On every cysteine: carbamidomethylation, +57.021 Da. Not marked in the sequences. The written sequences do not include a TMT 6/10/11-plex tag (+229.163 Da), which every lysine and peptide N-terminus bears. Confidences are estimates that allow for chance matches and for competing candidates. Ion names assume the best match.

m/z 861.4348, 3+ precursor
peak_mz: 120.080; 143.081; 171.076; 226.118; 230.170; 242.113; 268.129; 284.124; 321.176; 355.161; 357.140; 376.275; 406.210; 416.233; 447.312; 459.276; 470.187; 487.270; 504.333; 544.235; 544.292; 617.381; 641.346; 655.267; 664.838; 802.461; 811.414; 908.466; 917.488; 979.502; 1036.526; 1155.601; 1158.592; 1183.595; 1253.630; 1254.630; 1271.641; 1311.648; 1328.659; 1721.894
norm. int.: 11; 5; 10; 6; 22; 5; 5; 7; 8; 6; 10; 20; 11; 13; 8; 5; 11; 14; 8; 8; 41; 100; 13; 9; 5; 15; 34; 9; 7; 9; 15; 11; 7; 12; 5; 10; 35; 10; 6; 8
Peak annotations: {"376.275": "y1 +K", "447.312": "y2 +A", "504.333": "y3 +G", "617.381": "y4 +P[Oxidation]", "802.461": "y6 +GQ", "917.488": "y7 +D", "1158.592": "y10 +P[Oxidation]GA", "1271.641": "y11 +P[Oxidation]", "1328.659": "y12 +G", "664.838": "y12^2", "416.233": "b2 +GE", "487.270": "b3 +A", "544.292": "b4 +G", "641.346": "b5 +P", "811.414": "b7 +P[Oxidation]G", "908.466": "b8 +P", "979.502": "b9 +A", "1036.526": "b10 +G", "1183.595": "b11 +F", "1254.630": "b12 +A", "1311.648": "b13 +G", "1253.630": "y11-18", "459.276": "a3", "1155.601": "a11", "143.081": "int P[Oxidation]G-28", "171.076": "int P[Oxidation]G", "226.118": "int AGP", "242.113": "int QP[Oxidation]", "268.129": "int GPP[Oxidation]", "284.124": "int GP[Oxidation]P[Oxidation]", "355.161": "int EAGP", "357.140": "int P[Oxidation]GAD", "470.187": "int P[Oxidation]P[Oxidation]GAD", "120.080": "imm(F)", "230.170": "tag ion"}
Potential peptides:
- GEAGPP[Oxidation]GPAGFAGP[Oxidation]P[Oxidation]GADGQP[Oxidation]GAK, 0.75

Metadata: In terms of species, the sample is from Mus musculus. Proteins were cut into peptides with trypsin. Source instrument: Orbitrap Fusion Lumos.